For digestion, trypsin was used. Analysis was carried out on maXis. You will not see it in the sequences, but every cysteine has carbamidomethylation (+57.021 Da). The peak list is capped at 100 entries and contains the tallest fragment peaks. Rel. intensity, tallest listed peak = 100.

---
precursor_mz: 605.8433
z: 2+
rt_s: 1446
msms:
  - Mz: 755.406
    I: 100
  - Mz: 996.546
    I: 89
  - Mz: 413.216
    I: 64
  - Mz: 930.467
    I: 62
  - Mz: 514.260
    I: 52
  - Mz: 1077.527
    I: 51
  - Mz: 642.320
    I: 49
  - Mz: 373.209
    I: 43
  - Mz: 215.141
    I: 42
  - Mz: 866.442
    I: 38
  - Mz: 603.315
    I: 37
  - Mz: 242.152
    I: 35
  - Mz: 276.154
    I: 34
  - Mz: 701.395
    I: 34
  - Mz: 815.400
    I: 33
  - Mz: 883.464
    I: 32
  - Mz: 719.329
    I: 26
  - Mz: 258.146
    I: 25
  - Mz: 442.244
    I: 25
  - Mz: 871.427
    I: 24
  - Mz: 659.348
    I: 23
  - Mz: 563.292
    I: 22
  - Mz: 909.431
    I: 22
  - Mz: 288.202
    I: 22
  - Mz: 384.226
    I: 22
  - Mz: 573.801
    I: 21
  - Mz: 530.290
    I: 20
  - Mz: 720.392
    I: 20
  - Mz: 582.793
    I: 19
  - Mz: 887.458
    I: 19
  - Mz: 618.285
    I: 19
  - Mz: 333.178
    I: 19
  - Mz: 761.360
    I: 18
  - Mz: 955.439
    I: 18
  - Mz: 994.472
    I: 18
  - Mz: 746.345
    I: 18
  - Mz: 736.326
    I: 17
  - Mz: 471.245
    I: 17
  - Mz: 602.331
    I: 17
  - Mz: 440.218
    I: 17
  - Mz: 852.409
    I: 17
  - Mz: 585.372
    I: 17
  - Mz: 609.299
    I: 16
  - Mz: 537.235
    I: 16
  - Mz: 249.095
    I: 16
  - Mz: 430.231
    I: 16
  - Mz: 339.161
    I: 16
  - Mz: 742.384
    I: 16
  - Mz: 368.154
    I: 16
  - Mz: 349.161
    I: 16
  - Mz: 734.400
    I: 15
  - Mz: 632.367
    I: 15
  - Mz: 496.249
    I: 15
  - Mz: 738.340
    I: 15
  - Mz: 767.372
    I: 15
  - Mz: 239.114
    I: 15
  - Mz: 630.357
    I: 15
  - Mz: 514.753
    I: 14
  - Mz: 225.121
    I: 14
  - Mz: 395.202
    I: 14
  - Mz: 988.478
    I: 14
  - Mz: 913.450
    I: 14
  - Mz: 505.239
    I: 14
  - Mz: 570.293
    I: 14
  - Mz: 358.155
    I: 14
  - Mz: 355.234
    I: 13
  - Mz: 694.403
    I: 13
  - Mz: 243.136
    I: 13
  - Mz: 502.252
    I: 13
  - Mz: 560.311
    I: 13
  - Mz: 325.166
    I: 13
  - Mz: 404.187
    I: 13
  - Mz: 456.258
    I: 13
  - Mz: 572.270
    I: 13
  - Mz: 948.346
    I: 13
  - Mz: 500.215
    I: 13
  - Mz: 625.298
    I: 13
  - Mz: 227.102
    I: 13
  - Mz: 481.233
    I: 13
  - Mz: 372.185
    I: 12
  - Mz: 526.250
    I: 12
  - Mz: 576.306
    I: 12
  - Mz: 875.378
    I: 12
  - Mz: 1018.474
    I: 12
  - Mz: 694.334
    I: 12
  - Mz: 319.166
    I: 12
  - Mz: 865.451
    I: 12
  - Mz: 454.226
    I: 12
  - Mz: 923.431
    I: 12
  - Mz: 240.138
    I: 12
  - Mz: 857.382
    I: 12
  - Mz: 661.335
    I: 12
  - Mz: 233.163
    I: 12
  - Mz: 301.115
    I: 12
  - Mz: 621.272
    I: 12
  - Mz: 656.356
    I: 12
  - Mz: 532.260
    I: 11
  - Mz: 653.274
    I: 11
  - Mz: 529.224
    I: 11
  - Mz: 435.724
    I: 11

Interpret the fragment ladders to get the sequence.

With a charge of 2+, the precursor at m/z 605.8433 amounts to 1209.672 Da as a neutral molecule.

y series, read from the C-terminus, beginning at water plus a proton (19.018):
y2 276.154: +257.136 = a mass that would fit A + W, or E + K, or R + T
y3 413.216: +137.062 = H
y4 514.260: +101.044 = T
y5 642.320: +128.060 = Q
y6 755.406: +113.086 = L/I
y7 883.464: +128.058 = Q
y8 996.546: +113.082 = L/I
Last y ion to whole peptide (MH+): 214.13 = a mass that would fit L/I + T

Partial sequence: <gap 214.13>LQLQTH<gap 257.136>. L = Leu or Ile.

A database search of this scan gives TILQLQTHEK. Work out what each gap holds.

TI accounts for the 214.13 gap (calc. 214.132).
EK accounts for the 257.136 gap (calc. 257.138).
Peptide mass: 1209.672 Da (calculated).

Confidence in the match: 99%
Identified fragments: y2+ = 276.154 | y3+ = 413.216 | y4+ = 514.260 | y5+ = 642.320 | y6+ = 755.406 | y7+ = 883.464 | y8+ = 996.546 | b2+ = 215.141 | y2-H2O+ = 258.146 | y3-H2O+ = 395.202 | y4-H2O+ = 496.249 | y5-NH3+ = 625.298 | y7-H2O+ = 865.451 | y7-NH3+ = 866.442 | int ILQ = 355.234 | int THE = 368.154